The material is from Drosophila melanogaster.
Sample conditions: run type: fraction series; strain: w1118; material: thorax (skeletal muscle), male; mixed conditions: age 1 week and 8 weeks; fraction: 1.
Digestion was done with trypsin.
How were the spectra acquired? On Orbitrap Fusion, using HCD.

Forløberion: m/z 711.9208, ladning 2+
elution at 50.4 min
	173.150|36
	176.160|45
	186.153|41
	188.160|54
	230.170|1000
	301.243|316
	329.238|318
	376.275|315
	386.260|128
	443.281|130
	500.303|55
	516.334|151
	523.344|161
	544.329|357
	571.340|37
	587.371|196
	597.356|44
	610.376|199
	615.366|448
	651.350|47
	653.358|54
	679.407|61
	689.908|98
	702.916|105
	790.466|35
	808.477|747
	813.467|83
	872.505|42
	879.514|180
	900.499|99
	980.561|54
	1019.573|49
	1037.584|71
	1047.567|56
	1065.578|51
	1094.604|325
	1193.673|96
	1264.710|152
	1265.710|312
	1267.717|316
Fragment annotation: cleaved tag (230.170); y5 (808.477); b5 (615.366); b4 (544.329); y9 (1094.604); b1 (329.238); a1 (301.243); y1 (376.275); y3 (610.376); a5 (587.371); y6 (879.514); y2 (523.344); a4 (516.334); b3 (443.281); b2 (386.260); parent-H2O^2 (702.916); b8 (900.499); b7 (813.467); y8 (1037.584); b9 (1047.567); y7 (980.561); y8-H2O (1019.573); b5-H2O (597.356); a8 (872.505); y5-H2O (790.466)
Hits:
1. [TMT6plex]-VGGTAPTSFK[TMT6plex] 99%
Mods: a TMT 6/10/11-plex tag on the N-terminus and a TMT 6/10/11-plex tag on K10
Chemical formula: C59[13C]8H109N13[15N]2O18
Theoretical neutral mass: 1421.8284 Da
Explained intensity: 79%
From protein: LD24793p (Ref1, Q9V3E7)
Species: Drosophila melanogaster
Residues whose order the peaks leave open: P6-T7